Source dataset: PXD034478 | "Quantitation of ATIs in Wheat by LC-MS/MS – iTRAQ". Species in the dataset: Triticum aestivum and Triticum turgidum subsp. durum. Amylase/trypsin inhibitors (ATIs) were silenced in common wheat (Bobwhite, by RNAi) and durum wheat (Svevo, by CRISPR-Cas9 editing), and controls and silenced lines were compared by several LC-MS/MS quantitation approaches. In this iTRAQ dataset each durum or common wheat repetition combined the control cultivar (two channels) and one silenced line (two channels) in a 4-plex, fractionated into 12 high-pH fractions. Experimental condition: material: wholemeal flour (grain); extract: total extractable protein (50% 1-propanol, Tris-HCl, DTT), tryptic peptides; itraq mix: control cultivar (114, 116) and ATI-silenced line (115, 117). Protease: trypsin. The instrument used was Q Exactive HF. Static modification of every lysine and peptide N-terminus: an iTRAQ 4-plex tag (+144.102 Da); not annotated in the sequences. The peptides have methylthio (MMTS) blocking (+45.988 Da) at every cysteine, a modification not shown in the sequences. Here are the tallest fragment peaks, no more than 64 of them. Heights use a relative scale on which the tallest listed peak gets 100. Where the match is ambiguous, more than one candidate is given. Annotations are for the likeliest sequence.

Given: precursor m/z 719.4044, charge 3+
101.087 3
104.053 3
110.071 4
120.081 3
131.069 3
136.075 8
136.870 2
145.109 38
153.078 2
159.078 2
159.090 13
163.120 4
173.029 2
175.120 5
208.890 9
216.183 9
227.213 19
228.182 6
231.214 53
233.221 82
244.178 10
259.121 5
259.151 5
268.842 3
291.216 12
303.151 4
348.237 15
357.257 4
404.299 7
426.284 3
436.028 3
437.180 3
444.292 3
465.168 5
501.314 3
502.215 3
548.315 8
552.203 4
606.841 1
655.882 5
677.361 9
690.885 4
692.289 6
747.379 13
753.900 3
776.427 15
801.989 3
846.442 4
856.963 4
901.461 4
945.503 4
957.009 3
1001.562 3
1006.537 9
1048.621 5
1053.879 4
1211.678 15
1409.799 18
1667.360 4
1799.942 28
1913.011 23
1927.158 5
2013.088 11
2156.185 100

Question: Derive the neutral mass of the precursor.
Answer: 2155.191 Da, i.e. (m/z − 1.00728) × 3.

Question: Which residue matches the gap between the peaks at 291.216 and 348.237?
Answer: The gap is 57.021, which matches glycine (G), residue mass 57.021.

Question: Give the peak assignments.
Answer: 2156.185: parent; 145.109: tag ion; 1799.942: y14; 1913.011: y15; 1409.799: y10; 1211.678: y8; 776.427: y6; 348.237: y2; 747.379: b6; 291.216: y1; 244.178: b1; 216.183: a1; 677.361: y5; 136.075: imm Y; 548.315: y4; 655.882: y9++; 1048.621: y7; 945.503: b8; 846.442: b7; 690.885: b10++; 856.963: y13++; 357.257: b2; 104.053: imm M; 501.314: b4; 426.284: b3-H2O; 444.292: b3; 957.009: y15++

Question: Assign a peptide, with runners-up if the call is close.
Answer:
- VLSGMDVVYKVEAEGK	secure

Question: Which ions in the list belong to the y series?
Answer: y1, y2, y4, y5, y6, y7, y8, y9, y10, y13, y14 and y15.

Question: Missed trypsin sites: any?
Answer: The missed-cleavage count is 1, with no cut after K10.

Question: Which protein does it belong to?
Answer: Peptidyl-prolyl cis-trans isomerase (TRITD_7Av1G221070, A0A9R1C3C4, Triticum turgidum), residues 184 to 199 (not unique: other genes encoding it, 5).

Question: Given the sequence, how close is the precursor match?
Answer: Error -0.5 ppm vs. calculated m/z 719.4047.